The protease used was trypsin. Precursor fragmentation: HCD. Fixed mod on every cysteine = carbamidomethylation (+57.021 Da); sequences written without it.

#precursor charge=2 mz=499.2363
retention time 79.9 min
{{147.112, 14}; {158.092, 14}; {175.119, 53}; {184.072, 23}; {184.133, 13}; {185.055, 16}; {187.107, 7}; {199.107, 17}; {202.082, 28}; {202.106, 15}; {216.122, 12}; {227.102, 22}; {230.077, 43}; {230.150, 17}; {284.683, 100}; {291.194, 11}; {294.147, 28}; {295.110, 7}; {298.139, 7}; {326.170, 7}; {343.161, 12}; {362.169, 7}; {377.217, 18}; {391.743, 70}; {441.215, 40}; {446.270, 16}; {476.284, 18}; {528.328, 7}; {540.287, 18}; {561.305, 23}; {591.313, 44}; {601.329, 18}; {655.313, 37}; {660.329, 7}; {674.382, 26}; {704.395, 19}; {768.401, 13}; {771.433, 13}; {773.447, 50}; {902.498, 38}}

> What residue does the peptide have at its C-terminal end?
Lysine [K].

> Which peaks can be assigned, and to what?
147.112 is y(1) +K; 294.147 is y(2) +M[Oxidation]; 441.215 is y(3) +F; 540.287 is y(4) +V; 655.313 is y(5) +D; 768.401 is y(6) +I; 230.077 is b(2) +ND; 343.161 is b(3) +I; 230.150 is y(2)-CH4SO; 377.217 is y(3)-CH4SO; 476.284 is y(4)-CH4SO; 591.313 is y(5)-CH4SO; 704.395 is y(6)-CH4SO; 202.082 is a(2); 362.169 is DVF internal

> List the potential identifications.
{"NDIDVFM[Oxidation]K": "almost certain"}

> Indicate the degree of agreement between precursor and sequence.
We calculate m/z 499.2366, so the error is -0.6 ppm.